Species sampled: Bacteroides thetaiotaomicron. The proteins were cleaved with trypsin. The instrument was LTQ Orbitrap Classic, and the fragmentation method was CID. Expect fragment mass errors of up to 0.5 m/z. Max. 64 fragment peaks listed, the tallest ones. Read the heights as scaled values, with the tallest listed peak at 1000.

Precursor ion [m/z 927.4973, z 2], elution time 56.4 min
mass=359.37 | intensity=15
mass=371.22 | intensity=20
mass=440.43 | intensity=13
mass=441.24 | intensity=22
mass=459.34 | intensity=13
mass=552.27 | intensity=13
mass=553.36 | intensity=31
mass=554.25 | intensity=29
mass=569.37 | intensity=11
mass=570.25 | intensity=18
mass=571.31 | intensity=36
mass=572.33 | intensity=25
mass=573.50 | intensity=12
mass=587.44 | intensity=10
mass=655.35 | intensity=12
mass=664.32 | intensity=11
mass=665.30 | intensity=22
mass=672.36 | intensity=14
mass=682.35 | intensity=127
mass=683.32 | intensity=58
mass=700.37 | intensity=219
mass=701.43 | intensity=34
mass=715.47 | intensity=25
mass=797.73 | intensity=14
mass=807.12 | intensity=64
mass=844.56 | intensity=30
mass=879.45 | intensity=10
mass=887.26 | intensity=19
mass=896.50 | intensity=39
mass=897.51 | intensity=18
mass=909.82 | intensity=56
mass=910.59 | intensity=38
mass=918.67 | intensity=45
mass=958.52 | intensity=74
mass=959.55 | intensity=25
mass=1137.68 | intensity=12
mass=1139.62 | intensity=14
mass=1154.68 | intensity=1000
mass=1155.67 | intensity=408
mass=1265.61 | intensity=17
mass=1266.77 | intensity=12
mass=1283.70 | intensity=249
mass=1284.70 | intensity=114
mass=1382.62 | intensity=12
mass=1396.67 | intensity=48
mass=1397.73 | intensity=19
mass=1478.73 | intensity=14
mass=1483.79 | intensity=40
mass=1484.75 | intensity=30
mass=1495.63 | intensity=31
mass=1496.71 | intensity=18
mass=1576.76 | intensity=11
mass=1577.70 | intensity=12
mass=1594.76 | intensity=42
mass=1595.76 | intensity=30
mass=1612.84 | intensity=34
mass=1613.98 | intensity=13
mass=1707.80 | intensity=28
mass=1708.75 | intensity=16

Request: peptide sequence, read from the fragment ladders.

The precursor sits at m/z 927.4973 with charge 2+, so the neutral mass is 1852.980 Da.

Take water plus a proton (19.018) as the start and read the y series from the C-terminus:
y(n) 715.47: +696.45 = an unresolved gap
y(n) 844.56: +129.09 = E
y(n) 958.52: +113.96 = N
y(n) 1154.68: +196.16 = a gap that fits P + V (order open)
y(n) 1283.70: +129.02 = E
y(n) 1396.67: +112.97 = L/I
y(n) 1483.79: +87.12 = S
y(n) 1612.84: +129.05 = E
The whole peptide (MH+) lies 241.15 above the last y ion, matching a gap that fits K/Q + L/I (order open)

We read the b series from the N-terminus, starting from a proton (1.007):
b(n) 371.22: +370.21 = an unresolved gap
b(n) 571.31: +200.09 = a gap that fits A + E, or C + P, or L/I + S, or T + V (order open)
b(n) 700.37: +129.06 = E
b(n) 896.50: +196.13 = a gap that fits P + V (order open)
b(n) 1382.62: +486.12 = an unresolved gap
b(n) 1495.63: +113.01 = L/I
b(n) 1594.76: +99.13 = V
b(n) 1707.80: +113.04 = L/I
Delta mass, final b ion to full peptide (MH+ minus water): 128.18 = K/Q

Given the precursor mass, the b ion at 1382.62 and the y ion at 715.47 break bonds that are 243.10 apart: a gap that fits D + K/Q, or E + N, or G + W, or R + S (order open)

Partial sequence: <241.15>ESLE<196.13>NE<243.10>LVL(K/Q). L stands for leucine or isoleucine, which have the same mass.

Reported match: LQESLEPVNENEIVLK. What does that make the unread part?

The gap of 241.15 is LQ, calculated 241.143.
The gap of 196.13 is PV, calculated 196.121.
The gap of 243.10 is NE, calculated 243.086.
Whole peptide: calculated 1852.978 Da, measured 1852.980.

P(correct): 0.99
Assignments:
| m/z | ion |
|---|---|
| 715.47 | y(6) |
| 844.56 | y(7) +E |
| 958.52 | y(8) +N |
| 1154.68 | y(10) +PV |
| 1283.70 | y(11) +E |
| 1396.67 | y(12) +L |
| 1483.79 | y(13) +S |
| 1612.84 | y(14) +E |
| 807.12 | y(14)++ |
| 371.22 | b(3) +LQE |
| 571.31 | b(5) +SL |
| 700.37 | b(6) +E |
| 896.50 | b(8) +PV |
| 1382.62 | b(12) |
| 1495.63 | b(13) +I |
| 1594.76 | b(14) +V |
| 1707.80 | b(15) +L |
| 441.24 | b(4)-NH3 |
| 553.36 | b(5)-H2O |
| 682.35 | b(6)-H2O |
| 1576.76 | b(14)-H2O |
| 918.67 | precursor-H2O++ |
| 701.43 | b(6) isotope |
| 897.51 | b(8) isotope |
| 959.55 | y(8) isotope |
| 1155.67 | y(10) isotope |
| 1284.70 | y(11) isotope |
| 1397.73 | y(12) isotope |
| 1484.75 | y(13) isotope |
| 1496.71 | b(13) isotope |
| 1613.98 | y(14) isotope |
| 1708.75 | b(15) isotope |